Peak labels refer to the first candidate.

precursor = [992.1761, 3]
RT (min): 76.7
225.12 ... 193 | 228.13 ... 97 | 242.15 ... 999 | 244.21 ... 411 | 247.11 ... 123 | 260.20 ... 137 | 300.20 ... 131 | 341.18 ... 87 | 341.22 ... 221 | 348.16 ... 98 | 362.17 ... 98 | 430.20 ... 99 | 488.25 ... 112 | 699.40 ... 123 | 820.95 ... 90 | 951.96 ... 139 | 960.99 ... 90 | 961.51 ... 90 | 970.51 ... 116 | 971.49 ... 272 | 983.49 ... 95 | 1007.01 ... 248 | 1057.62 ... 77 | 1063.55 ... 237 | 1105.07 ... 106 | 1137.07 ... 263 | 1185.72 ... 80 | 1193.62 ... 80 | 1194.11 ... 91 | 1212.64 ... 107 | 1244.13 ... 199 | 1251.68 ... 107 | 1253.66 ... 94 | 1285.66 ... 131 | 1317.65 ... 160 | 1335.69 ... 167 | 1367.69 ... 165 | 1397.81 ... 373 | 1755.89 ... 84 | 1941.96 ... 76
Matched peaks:
- y2 +LK, 260.20
- y9, 1057.62
- y10 +K, 1185.72
- y12 +PD, 1397.81
- y12++, 699.40
- y14++ +NE, 820.95
- y17 +GED, 1941.96
- y17++, 971.49
- y18++ +A, 1007.01
- y19++ +L, 1063.55
- y20++ +M(ox), 1137.07
- y21++ +L, 1193.62
- y22++ +T, 1244.13
- y23++ +M(ox), 1317.65
- b2 +LQ, 242.15
- b3 +V, 341.22
- b4 +M(ox), 488.25
- y20-CH4SO++, 1105.07
- y23-CH4SO++, 1285.66
- b2-NH3, 225.12
- int. QV, 228.13
- int. VM(ox), 247.11
- int. PDK, 341.18
- int. VM(ox)T, 348.16
- int. M(ox)TL, 362.17
Putative peptide: LQVM(ox)TLM(ox)LAGEDNEPDKLNELNTLLK
Confidence: confident
Alternative assignments: -
Mods: oxidation on M4 and oxidation on M7 | Elemental formula: C127H216N32O45S2 | Calculated mass: 2973.5039 Da | Precursor error: +0.9 ppm | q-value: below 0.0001 | Source protein: Leucine-rich repeat containing protein (EHI_183260, C4LV97) | Protein positions: 623-648 | Species: Entamoeba histolytica

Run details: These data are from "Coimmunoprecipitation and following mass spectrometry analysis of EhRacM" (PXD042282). Sample: Entamoeba histolytica HM-1:IMSS. The sample: strain: HM-1:IMSS; material: trophozoites; genotype: HA-EhRacM overexpression; treatment: DSP crosslinking; medium: BIS medium; extract: anti-HA co-immunoprecipitation eluate. The digestion used trypsin. These spectra were measured on Orbitrap Fusion Lumos.